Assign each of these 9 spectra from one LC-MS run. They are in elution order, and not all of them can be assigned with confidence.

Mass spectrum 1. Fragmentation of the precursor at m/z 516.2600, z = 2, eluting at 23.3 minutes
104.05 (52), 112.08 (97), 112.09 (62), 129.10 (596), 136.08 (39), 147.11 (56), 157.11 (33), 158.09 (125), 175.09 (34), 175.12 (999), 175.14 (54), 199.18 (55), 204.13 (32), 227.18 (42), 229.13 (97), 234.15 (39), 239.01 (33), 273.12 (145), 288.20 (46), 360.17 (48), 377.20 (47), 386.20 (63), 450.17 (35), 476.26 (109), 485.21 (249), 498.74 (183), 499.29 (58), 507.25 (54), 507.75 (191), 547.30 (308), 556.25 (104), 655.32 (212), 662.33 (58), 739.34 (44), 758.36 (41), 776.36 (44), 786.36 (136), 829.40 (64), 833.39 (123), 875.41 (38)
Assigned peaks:
- 175.12: y1
- 377.20: y3
- 476.26: y4
- 547.30: y5
- 662.33: y6
- 776.36: y7
- 833.39: y8
- 485.21: b4
- 556.25: b5
- 655.32: b6
- 786.36: b7
- 157.11: y1-H2O
- 158.09: y1-NH3
- 229.13: y2-NH3
- 360.17: y3-NH3
- 758.36: y7-H2O
- 507.25: precursor-H2O++
- 507.75: precursor-NH3++
- 104.05: imm. M
- 112.09: imm. R-NH3
ID: [+42.0106]-RGNDAVMAR (0.80)

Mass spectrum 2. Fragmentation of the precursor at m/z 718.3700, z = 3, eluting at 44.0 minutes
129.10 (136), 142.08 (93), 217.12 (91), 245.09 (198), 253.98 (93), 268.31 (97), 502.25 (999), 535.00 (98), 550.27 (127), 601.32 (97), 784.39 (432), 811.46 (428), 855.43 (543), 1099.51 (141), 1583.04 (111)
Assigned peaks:
- 502.25: y4
- 601.32: y5
- 811.46: y7
- 784.39: b7
- 855.43: b8
- 1099.51: b10
- 550.27: b10++
- 129.10: y1-H2O
- 245.09: int. PM[+15.9949]
ID: LAARQEDAPM[+15.9949]IEPLVPEEK selected as M+1 (0.75); LAARQEDAP[+15.9949]MIEPLVPEEK selected as M+1 (0.15)
Localization is not certain.
Protein match: Isoform 2 of Band 4.1-like protein 3 (EPB41L3, Q9Y2J2-2); Organism: Homo sapiens

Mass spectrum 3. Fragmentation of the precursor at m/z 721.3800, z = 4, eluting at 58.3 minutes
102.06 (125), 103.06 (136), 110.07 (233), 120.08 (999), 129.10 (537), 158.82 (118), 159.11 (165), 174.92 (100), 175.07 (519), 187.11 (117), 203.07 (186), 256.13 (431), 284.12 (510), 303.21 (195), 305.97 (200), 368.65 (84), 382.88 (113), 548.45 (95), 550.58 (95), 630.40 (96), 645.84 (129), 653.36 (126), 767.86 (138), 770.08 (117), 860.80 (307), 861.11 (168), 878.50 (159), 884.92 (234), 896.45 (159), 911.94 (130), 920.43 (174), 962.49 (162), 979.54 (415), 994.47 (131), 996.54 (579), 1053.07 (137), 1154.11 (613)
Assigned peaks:
- 303.21: y2
- 630.40: y5
- 878.50: y7
- 979.54: y8
- 996.54: y16++
- 1053.07: y17++
- 1154.11: y19++
- 860.80: y22+++
- 645.84: y22++++
- 203.07: b2
- 129.10: y1-H2O
- 284.12: b3-H2O
- 175.07: a2
- 159.11: int. SV-CO
- 187.11: int. SV
- 102.06: imm. E
- 110.07: imm. H
- 120.08: imm. F
ID: DSVSSVSDISQYRVEHLTTFVLDRK selected as M+1 (0.90)
Chemical formula: C125H201N35O43; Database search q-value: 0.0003; Protein match: Epidermal growth factor receptor kinase substrate 8 (EPS8, Q12929); Organism: Homo sapiens

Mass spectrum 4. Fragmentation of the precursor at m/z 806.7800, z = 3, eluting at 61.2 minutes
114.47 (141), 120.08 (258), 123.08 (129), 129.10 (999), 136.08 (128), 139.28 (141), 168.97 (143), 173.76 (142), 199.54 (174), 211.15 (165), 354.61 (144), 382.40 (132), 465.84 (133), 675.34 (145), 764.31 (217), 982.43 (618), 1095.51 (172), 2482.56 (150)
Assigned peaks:
- 764.31: y6
- 982.43: y8
- 1095.51: y9
- 129.10: y1-H2O
- 211.15: b2-NH3
- 120.08: imm. F
ID: KVSLELGGKSPLIIFADC[+57.0215]DLNK selected as M+1 (0.60)

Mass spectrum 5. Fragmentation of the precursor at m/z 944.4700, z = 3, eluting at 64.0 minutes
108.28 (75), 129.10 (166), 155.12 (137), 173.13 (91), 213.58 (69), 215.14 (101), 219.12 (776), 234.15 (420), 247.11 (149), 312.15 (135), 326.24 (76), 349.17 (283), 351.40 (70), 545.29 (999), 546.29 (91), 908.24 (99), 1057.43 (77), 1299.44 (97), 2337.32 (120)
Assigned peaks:
- 234.15: y2
- 349.17: y3
- 545.29: y5
- 247.11: b2
- 129.10: y1-H2O
- 219.12: a2
- 312.15: int. PVD
ID: M[+15.9949]VDDGSGEVQVWRIENLELVPVDSK selected as M+1 (0.50); M[+15.9949]VDDGSGEVQVWRIEN[+0.9840]LELVPVDSK (0.05)
The extra dalton could be deamidation or an isotope peak.

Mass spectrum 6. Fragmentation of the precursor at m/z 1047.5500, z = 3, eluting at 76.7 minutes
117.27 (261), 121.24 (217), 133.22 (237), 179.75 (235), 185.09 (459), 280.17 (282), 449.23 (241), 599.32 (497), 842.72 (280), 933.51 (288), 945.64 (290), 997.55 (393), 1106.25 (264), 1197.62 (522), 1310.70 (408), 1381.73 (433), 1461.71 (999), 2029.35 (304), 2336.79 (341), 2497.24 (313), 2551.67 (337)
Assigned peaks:
- 1461.71: y11
- 449.23: b4
- 997.55: b9
- 1197.62: b11
- 599.32: b11++
- 1310.70: b12
- 1381.73: b13
- 185.09: int. PS
ID: FTSILQHAVEALAPSLPLQEDFVYHWK selected as M+1 (0.60)

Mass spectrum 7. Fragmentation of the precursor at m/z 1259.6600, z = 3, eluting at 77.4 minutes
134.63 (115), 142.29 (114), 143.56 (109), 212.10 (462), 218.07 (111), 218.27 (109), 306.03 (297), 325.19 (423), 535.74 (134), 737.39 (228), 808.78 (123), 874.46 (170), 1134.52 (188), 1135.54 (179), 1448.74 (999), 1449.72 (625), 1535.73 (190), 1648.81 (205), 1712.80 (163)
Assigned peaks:
- 737.39: y6
- 874.46: y7
- 1535.73: y13
- 1648.81: y14
- 1448.74: b14
- 212.10: int. PN
- 325.19: int. PNL
ID: VLTTAGSYVRDDAVPNLIQLITNSVEMHAYTVQR selected as M+2 (0.55)

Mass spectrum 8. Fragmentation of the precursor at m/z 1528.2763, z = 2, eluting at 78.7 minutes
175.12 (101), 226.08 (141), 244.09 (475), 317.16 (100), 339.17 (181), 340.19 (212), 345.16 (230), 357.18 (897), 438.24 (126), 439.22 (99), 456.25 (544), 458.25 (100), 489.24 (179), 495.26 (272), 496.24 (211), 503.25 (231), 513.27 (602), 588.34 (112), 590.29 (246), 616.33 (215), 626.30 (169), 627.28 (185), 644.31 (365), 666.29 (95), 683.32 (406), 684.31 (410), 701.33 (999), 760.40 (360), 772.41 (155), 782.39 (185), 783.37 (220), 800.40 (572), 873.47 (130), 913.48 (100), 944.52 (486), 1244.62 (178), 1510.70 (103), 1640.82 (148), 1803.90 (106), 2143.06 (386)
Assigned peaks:
- 175.12: y1
- 489.24: y4
- 590.29: y5
- 760.40: y7
- 873.47: y8
- 944.52: y9
- 1244.62: y12
- 1640.82: y16
- 1803.90: y17
- 2143.06: y20
- 244.09: b2
- 357.18: b3
- 456.25: b4
- 513.27: b5
- 644.31: b6
- 701.33: b7
- 800.40: b8
- 913.48: b9
- 1510.70: y15-NH3
- 226.08: b2-H2O
- 339.17: b3-H2O
- 438.24: b4-H2O
- 439.22: b4-NH3
- 495.26: b5-H2O
- 496.24: b5-NH3
- 626.30: b6-H2O
- 627.28: b6-NH3
- 683.32: b7-H2O
- 684.31: b7-NH3
- 782.39: b8-H2O
- 783.37: b8-NH3
- 772.41: a8
- 340.19: int. PLE
- 345.16: int. VGMG
- 503.25: int. PLEY
- 616.33: int. PLEYL
ID: [+42.0106]-SNLVGMGVIPLEYLPGENADALGLTGQER (0.90)
Chemical formula: C133H215N35O45S; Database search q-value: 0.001; Protein match: Cytoplasmic aconitate hydratase (ACO1, P21399); Organism: Homo sapiens

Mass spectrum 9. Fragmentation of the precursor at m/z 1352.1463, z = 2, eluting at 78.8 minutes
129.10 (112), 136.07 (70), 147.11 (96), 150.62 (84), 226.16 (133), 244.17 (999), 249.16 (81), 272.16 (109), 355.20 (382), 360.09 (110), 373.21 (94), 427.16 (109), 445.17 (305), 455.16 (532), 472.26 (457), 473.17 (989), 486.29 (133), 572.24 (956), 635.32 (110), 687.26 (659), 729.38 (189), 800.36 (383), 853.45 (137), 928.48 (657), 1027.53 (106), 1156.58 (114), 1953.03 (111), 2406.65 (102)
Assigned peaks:
- 147.11: y1
- 244.17: y2
- 373.21: y3
- 486.29: y4
- 729.38: y7
- 928.48: y10
- 1027.53: y11
- 1156.58: y12
- 360.09: b3
- 473.17: b4
- 572.24: b5
- 687.26: b6
- 800.36: b7
- 129.10: y1-H2O
- 226.16: y2-H2O
- 355.20: y3-H2O
- 853.45: y9-H2O
- 455.16: b4-H2O
- 445.17: a4
- 136.07: imm. Y
ID: C[+39.9949]ESLVDIYSQLQQEVGAAGGELEPK (0.70)

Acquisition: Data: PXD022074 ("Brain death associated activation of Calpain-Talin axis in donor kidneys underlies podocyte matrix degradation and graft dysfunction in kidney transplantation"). The sample under study is from Homo sapiens. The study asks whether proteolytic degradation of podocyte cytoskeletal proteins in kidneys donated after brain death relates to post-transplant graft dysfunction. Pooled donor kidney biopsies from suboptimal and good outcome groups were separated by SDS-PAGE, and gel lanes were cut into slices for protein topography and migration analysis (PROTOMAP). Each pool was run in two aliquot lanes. Recorded for this sample: run type: fraction series; material: kidney cortex biopsy, pooled; fraction: gel slice 08. The digestion used trypsin. Analysis was carried out on Q Exactive HF.